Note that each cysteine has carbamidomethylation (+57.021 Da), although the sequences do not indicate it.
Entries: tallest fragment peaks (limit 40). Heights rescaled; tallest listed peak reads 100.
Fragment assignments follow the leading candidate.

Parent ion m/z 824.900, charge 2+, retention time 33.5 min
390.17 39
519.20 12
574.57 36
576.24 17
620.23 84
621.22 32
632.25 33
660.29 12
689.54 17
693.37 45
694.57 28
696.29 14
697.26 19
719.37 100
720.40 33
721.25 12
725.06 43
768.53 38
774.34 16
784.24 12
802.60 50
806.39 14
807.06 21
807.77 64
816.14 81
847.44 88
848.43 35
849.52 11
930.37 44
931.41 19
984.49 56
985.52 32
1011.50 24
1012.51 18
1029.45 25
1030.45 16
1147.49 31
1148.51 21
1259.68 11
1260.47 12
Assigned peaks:
- y4, 390.17
- y5, 519.20
- y10(2+), 574.57
- y6, 620.23
- y6+i, 621.22
- y11(2+), 632.25
- y12(2+), 689.54
- y7, 719.37
- y7+i, 720.40
- y13(2+), 725.06
- y14(2+), 768.53
- a7, 774.34
- b7-H2O, 784.24
- parent-H2O(2+), 816.14
- y8, 847.44
- y8+i, 848.43
- b8, 930.37
- b8+i, 931.41
- y9, 984.49
- y9+i, 985.52
- b9-H2O, 1011.50
- b9-H2O+i, 1012.51
- b9, 1029.45
- b9+i, 1030.45
- y10, 1147.49
- y10+i, 1148.51
- b11, 1259.68
Proposed peptide: LSADDYHKVTEGGTR, probability 0.99
Share of listed intensity explained: 76%
Bond coverage: 11 of 14
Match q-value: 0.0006
Protein match: Cytosolic protein (HNR31_001898, A0A7W0BZ10)
Neutral mass: 1647.785 Da

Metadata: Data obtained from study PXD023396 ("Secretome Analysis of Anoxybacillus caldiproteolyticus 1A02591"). The analysed material came from Thermaerobacillus caldiproteolyticus. The sample: strain: 1A02591; material: culture supernatant (secretome); medium: casein medium (0.3% casein, 0.2% yeast extract, artificial seawater, pH 7.5); time: 12 h growth at 55°C; extract: TCA/acetone precipitated proteins, trypsin digest; genome: JAEILW000000000. Enzyme: trypsin. The spectra come from LTQ Orbitrap Elite, and fragmentation was by CID. Fragments were measured at unit resolution, so match them within 0.5 m/z.